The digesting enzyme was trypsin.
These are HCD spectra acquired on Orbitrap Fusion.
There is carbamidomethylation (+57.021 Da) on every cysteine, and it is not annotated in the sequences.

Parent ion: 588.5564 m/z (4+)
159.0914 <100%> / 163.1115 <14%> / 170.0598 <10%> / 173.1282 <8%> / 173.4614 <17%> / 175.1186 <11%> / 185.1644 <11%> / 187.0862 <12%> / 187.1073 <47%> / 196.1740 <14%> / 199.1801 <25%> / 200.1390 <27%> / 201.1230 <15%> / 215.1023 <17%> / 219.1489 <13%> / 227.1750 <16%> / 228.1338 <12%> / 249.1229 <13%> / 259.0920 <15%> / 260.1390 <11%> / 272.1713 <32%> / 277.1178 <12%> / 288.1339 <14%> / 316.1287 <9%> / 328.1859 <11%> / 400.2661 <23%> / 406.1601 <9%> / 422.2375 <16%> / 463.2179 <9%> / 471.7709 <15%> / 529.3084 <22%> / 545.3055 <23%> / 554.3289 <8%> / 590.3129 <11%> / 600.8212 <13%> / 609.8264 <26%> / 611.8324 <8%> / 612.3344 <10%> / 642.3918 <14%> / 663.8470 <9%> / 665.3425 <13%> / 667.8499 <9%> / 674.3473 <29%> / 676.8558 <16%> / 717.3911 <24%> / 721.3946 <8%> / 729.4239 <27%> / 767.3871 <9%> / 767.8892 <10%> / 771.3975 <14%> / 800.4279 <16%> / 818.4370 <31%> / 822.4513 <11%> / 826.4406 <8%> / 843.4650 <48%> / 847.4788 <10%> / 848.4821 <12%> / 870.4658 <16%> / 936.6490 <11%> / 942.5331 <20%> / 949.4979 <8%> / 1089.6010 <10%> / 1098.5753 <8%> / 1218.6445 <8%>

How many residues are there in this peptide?
The peptide has 19 residues.

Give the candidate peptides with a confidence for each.
  NLKPTYTWEEFVNSLEKPR - confident

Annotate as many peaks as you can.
{"immonium W": 159.0914, "internal-SL-28": 173.1282, "y1": 175.1186, "a2": 200.1390, "internal-SL": 201.1230, "b2": 228.1338, "internal-EF-28": 249.1229, "internal-EE": 259.0920, "internal-TW-28": 260.1390, "y2": 272.1713, "internal-EF": 277.1178, "internal-TW": 288.1339, "internal-WE": 316.1287, "y3": 400.2661, "internal-EEF": 406.1601, "y7^2": 422.2375, "internal-PTYT": 463.2179, "y8^2": 471.7709, "y4": 529.3084, "y9^2": 545.3055, "b5": 554.3289, "y10-18^2": 600.8212, "y10^2": 609.8264, "y5": 642.3918, "y11-18^2": 665.3425, "y11^2": 674.3473, "b6": 717.3911, "y6": 729.4239, "y12^2": 767.3871, "y12^2+i": 767.8892, "b7-18": 800.4279, "b7": 818.4370, "y7-17": 826.4406, "y7": 843.4650, "y8": 942.5331, "y9": 1089.6010, "y10": 1218.6445}

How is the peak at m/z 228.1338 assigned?
Ion b2 is the peak at m/z 228.1338: the first 2 residues (NL), charge 1+.

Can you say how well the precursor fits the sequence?
Calculated m/z 588.5562 implies an error of +0.3 ppm.

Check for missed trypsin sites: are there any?
Zero.